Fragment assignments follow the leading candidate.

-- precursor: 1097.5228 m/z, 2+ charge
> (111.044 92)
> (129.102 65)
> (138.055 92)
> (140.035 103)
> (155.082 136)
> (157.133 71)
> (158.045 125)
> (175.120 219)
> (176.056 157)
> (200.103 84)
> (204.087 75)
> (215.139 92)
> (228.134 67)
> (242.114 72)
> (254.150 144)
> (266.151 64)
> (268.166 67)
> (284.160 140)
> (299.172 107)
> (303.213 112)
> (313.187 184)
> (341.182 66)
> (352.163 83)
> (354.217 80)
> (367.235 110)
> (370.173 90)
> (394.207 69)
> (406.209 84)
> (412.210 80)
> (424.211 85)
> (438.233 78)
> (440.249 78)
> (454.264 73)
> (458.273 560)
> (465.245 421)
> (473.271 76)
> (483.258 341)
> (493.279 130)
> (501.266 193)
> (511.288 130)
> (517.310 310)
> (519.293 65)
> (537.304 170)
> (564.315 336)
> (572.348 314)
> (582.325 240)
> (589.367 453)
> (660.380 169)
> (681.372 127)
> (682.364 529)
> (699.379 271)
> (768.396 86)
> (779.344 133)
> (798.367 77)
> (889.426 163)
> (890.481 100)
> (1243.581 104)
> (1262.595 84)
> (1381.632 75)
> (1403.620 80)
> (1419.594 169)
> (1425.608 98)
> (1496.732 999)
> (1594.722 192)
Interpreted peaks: 175.120 y(1), 458.273 y(4), 779.344 y(7), 1594.722 y(16), 200.103 b(3), 501.266 b(6), 681.372 y(7)-H3PO4, 768.396 y(8)-H3PO4, 1243.581 y(13)-H3PO4, 1496.732 y(16)-H3PO4, 370.173 b(5)-H2O, 483.258 b(6)-H2O, 582.325 b(7)-H2O, 473.271 a(6), 242.114 int. SPG, 254.150 int. VPG, 266.151 int. PSV-H2O, 284.160 int. PSV, 341.182 int. PGVS, 367.235 int. LVPG
Call: GAASTLVPGVSETSASPGS[+79.9663]PSVR - 0.60; or GAASTLVPGVSETSAS[+79.9663]PGSPSVR - 0.25; or something else - 0.15
The site of the modification is ambiguous.
From protein: Helicase SRCAP (SRCAP, Q6ZRS2) | Neutral mass: 2193.031 Da

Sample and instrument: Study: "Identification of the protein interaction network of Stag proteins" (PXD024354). The origin of the sample is Homo sapiens. Sample conditions: strain: HCT116 RAD21-mAID-mClover OsTIR1; material: chromatin-bound protein immunoprecipitate. Enzymatic digestion was performed using trypsin. The mass spectrometer used for acquisition was Q Exactive. Peaks come from MaxQuant's processed lists, in which most multiply charged fragments are given as 1+.